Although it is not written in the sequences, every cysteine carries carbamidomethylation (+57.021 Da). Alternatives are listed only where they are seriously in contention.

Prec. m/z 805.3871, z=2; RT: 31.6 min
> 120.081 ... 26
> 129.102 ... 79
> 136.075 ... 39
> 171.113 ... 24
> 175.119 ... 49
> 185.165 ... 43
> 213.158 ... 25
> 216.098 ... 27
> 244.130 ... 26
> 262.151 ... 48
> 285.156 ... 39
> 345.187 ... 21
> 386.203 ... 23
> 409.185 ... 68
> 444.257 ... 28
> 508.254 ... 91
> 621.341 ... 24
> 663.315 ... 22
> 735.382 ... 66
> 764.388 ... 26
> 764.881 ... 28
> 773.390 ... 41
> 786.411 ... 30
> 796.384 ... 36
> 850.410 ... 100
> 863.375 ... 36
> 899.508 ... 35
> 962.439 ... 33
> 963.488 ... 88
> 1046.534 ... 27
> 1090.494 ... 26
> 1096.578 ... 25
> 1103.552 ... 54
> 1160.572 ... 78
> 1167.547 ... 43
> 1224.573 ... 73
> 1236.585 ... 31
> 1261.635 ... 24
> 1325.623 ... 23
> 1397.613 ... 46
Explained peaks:
mz,ion
175.119,y1
262.151,y2
409.185,y3
508.254,y4
621.341,y5
735.382,y6
850.410,y7
963.488,y8
1167.547,y10
1224.573,y11
1325.623,y12
663.315,y12²⁺
171.113,b2
285.156,b3
386.203,b4
345.187,y3-CH4SO
444.257,y4-CH4SO
786.411,y7-CH4SO
1046.534,y9-CH4SO
1103.552,y10-CH4SO
1160.572,y11-CH4SO
773.390,p-CH4SO²⁺
796.384,p-H2O²⁺
185.165,internal IV-CO
213.158,internal IV
216.098,internal NT
Likeliest peptide: IGNTGGM[Oxidation]LDNIVM[Oxidation]SR [0.99]
Elemental formula: C64H112N20O24S2; Calculated mass: 1608.7600 Da; Precursor error: -0.2 ppm; Share of listed intensity explained: 71%; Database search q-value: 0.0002

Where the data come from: Protein digestion was performed with trypsin. Fragment ions were generated by HCD.